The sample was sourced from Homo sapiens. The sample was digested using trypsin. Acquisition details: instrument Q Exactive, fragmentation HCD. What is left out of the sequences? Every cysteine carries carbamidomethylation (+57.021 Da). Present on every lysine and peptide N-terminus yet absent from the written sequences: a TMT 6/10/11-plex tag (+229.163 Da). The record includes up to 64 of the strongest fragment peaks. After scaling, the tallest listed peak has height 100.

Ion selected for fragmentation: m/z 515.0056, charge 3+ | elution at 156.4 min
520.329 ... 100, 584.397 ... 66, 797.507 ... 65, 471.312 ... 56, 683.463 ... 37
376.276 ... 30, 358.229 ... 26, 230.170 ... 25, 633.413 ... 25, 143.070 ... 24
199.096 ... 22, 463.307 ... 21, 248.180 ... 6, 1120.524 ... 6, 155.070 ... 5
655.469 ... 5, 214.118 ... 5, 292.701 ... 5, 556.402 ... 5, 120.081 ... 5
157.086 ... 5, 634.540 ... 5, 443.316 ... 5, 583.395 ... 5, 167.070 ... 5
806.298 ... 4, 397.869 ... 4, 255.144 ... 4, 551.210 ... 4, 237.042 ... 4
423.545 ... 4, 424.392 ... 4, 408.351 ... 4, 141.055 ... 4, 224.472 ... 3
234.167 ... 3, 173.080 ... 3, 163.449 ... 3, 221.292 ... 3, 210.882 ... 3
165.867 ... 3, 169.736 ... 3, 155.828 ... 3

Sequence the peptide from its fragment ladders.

Neutral mass 1541.995 Da (precursor m/z 515.0056, 3+).

y fragments, read from the C-terminus, starting with one water and one proton (19.018):
y1 376.276: +357.258 = K(+229.16)
y2 463.307: +87.031 = S
y3 520.329: +57.022 = G
y4 633.413: +113.084 = L/I
Last y -> MH+ (whole peptide): 909.59 = a stretch that the mass alone does not identify

Starting from a proton (1.007), the b series reads from the N-terminus:
b1 358.229: +357.222 = Q with the terminal +229.16
b2 471.312: +113.083 = L/I
b3 584.397: +113.085 = L/I
b4 683.463: +99.066 = V
b5 797.507: +114.044 = N

From b 797.507, y 633.413 and the neutral mass: 113.09 = L/I

The matched sequence, QIIVNLLGSK, has a theoretical mass of 1541.991 Da. The ladders do not distinguish L from I.

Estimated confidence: near certain, 99%
Identified fragments:
* 214.118 = int. VN
* 230.170 = cleaved tag
* 358.229 = b1
* 376.276 = y1
* 443.316 = a2
* 463.307 = y2
* 471.312 = b2
* 520.329 = y3
* 556.402 = a3
* 584.397 = b3
* 633.413 = y4
* 655.469 = a4
* 683.463 = b4
* 797.507 = b5